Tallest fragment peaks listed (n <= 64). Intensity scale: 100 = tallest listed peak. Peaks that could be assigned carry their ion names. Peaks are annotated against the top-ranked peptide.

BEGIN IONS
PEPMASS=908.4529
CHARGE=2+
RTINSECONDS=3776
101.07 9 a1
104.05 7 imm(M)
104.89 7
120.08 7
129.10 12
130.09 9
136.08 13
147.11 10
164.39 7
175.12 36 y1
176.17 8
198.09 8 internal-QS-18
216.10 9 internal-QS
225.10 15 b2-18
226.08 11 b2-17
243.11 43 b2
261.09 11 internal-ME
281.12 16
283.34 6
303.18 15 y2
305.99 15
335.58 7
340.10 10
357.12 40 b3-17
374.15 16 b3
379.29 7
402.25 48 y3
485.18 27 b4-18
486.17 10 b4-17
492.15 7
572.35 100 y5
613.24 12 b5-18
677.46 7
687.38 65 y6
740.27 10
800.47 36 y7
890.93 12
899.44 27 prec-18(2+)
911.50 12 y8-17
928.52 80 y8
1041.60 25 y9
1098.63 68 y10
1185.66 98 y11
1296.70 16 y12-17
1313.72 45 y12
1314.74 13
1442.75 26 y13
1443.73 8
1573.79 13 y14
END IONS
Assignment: QNMEQSGIQIN(+0.98)GIVQR 99%
Mods: deamidation on N11
Calculated monoisotopic mass: 1814.8945 Da
Explained intensity: 83%
Organism: Clostridioides difficile
Order not shown by the fragments: Q1-N2, G12-I13

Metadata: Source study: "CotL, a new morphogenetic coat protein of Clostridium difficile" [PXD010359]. The sample under study is from Clostridioides difficile 630. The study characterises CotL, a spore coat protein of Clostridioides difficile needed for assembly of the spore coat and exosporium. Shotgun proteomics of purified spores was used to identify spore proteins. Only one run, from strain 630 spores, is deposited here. The sample: strain: 630; material: spores; extract: total spore proteins, urea 8 M. Digestion of the proteins employed trypsin. The mass spectrometer used was Q Exactive HF, with HCD as the fragmentation method.